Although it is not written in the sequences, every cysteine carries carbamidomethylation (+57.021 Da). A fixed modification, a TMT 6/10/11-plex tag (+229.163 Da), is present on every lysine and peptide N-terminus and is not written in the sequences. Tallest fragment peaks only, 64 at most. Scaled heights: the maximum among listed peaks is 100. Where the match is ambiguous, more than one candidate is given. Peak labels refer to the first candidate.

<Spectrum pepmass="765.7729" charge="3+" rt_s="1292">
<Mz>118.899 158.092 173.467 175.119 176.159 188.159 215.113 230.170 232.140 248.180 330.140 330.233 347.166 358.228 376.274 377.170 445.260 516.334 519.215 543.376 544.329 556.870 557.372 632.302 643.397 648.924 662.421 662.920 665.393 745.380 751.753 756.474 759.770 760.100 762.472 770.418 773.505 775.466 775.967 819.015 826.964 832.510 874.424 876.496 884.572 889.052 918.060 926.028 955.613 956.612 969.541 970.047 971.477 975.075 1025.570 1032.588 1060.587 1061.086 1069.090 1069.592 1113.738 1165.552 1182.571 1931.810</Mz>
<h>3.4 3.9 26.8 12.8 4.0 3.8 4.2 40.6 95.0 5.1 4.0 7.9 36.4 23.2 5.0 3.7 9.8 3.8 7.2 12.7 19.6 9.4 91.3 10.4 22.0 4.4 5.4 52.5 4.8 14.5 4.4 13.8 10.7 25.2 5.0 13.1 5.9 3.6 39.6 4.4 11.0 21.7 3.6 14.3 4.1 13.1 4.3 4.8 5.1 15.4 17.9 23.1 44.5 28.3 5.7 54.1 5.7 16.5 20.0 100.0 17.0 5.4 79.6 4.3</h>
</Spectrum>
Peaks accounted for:
y(1)-NH3 158.092
y(1) 175.119
y(2)-NH3 215.113
cleaved tag 230.170
y(2) 232.140
y(3)-NH3 330.140
a(1) 330.233
y(3) 347.166
b(1) 358.228
b(2) 445.260
a(3) 516.334
y(5) 519.215
b(3) 544.329
b(6)²⁺ 557.372
y(6) 632.302
b(4) 643.397
b(8)²⁺ 662.920
y(7) 745.380
b(5) 756.474
precursor-H2O³⁺ 759.770
precursor-NH3³⁺ 760.100
y(12)²⁺ 770.418
b(10)²⁺ 775.967
y(13)²⁺ 826.964
b(11)²⁺ 832.510
y(8) 874.424
y(14)²⁺ 876.496
b(12)²⁺ 889.052
y(15)²⁺ 926.028
y(16)²⁺ 969.541
y(16)²⁺ M+1 970.047
y(9) 971.477
b(14)²⁺ 975.075
b(15)²⁺ 1032.588
b(6) 1113.738
y(11)-NH3 1165.552
y(11) 1182.571
Likeliest peptide: QSVVLKPNPEILGDDGR
Est. probability: 99%
Modified residues: only the fixed ones
Chemical formula: C95[13C]8H173N25[15N]2O31
Intensity explained: 75%
From protein: pyridoxal 5'-phosphate synthase (CTHT_0032540, G0S578)
Location: 181-197
Protein's organism: Chaetomium thermophilum
Stretches of unproven order: P7-N8, G13-D14

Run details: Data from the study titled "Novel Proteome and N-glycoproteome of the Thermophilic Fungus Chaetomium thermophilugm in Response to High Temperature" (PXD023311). Sample species: Thermochaetoides thermophila. The sample: strain: CGMCC 3.17990; material: mycelium; medium: CCM medium; time: 3 days growth; temperature: 30, 50 and 55 °C mixed in one TMT set; fraction: 3. Proteolysis: trypsin. Spectra were acquired by HCD fragmentation; the instrument was Q Exactive Plus.